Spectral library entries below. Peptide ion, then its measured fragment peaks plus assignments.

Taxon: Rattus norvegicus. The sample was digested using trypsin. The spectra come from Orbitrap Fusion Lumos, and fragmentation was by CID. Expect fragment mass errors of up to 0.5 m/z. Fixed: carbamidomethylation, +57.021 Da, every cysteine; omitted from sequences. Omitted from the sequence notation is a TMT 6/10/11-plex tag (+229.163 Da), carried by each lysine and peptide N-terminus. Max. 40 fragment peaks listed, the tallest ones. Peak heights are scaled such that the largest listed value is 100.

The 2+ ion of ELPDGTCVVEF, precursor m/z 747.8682
229.2=3, 231.2=2, 277.1=11 "y2-H2O", 295.1=11 "y2",
328.2=3, 359.2=3 "b1", 376.2=3 "y3-H2O", 394.2=7 "y3",
472.3=18 "b2", 488.2=4, 493.1=5, 505.8=18,
530.5=3, 544.0=13, 551.3=32 "b3-H2O", 580.3=3,
591.8=3, 600.2=7, 600.8=100, 646.3=2,
653.3=8 "y5", 656.5=26 "a4", 657.3=23, 664.6=3,
665.4=81, 682.3=3, 684.3=4 "b4", 699.3=3,
712.3=4, 724.9=2, 729.9=6, 731.3=5,
738.8=18 "precursor-H2O++", 842.5=15 "b6", 858.3=8, 1002.5=11 "b7",
1023.5=16 "y9", 1101.6=40 "b8", 1136.6=3 "y10", 1200.7=58 "b9"
Confidence in the match: 99%